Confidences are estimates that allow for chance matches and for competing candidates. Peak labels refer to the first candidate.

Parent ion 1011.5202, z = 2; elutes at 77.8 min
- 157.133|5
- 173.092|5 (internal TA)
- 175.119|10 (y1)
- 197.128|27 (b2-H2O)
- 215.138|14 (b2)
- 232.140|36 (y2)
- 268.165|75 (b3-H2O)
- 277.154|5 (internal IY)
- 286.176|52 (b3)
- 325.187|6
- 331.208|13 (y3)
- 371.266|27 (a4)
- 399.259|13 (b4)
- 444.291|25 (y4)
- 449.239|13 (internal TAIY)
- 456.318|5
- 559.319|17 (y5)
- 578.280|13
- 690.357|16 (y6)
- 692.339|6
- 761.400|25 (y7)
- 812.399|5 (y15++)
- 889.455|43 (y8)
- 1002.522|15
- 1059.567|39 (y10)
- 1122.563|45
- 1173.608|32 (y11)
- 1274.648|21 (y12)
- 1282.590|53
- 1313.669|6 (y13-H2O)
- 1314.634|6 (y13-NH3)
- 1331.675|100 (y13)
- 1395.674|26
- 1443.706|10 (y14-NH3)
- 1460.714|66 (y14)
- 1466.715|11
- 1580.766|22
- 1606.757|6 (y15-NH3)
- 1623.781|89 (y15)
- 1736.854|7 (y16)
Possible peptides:
#1 ITAIYEGTNGIQAMDLVGR: firm
Elemental formula: C87H144N24O29S | Calculated monoisotopic mass: 2021.0252 Da | Protein match: 3-methylmercaptopropionyl-CoA dehydrogenase (Pden_0434, A1AZ54) | Location: 417-435 | Neutral mass: 2021.026 Da | Residues whose order the peaks leave open: I1-T2, G10-I11

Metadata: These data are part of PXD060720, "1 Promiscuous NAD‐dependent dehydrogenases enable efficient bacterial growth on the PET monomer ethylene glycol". Sample organism: Paracoccus denitrificans SD1. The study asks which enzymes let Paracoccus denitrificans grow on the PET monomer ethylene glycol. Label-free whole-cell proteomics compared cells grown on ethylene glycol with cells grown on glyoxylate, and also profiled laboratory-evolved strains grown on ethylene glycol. Sample details: material: cells. The protease used was trypsin. Precursors were fragmented using HCD; instrument: Orbitrap Exploris 480.